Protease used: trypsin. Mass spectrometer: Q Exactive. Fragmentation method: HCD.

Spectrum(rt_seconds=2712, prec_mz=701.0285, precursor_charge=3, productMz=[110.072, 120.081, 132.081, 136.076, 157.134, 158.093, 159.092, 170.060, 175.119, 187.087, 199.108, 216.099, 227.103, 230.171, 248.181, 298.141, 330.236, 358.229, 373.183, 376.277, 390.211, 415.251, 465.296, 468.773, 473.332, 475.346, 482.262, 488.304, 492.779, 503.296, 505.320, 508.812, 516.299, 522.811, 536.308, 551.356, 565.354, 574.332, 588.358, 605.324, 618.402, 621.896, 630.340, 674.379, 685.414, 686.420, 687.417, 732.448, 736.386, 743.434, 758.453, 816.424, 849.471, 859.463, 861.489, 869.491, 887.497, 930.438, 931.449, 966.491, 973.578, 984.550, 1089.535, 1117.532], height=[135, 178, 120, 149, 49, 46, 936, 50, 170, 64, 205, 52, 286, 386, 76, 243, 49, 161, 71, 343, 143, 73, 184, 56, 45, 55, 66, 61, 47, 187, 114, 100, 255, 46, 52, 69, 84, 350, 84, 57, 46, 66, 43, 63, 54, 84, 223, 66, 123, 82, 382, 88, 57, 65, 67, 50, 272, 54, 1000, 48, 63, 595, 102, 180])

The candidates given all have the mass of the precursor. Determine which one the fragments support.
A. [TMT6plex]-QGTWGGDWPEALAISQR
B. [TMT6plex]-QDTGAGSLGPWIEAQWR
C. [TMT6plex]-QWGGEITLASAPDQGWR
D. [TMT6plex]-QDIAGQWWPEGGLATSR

The answer is A.

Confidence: almost certain, 99%
Annotation:
y1-NH3	158.093
W immonium	159.092
y1	175.119
internal-PE-CO	199.108
internal-SQ	216.099
internal-PE	227.103
whole tag	230.171
internal-PEA	298.141
a1	330.236
b1	358.229
y3-NH3	373.183
y3	390.211
b2	415.251
internal-PEALA	482.262
a3	488.304
y9²⁺	492.779
y4	503.296
b3	516.299
y5	574.332
y6	687.417
y7	758.453
b6	816.424
y8-H2O	869.491
y8	887.497
b7	931.449
y9	984.550
a8	1089.535
b8	1117.532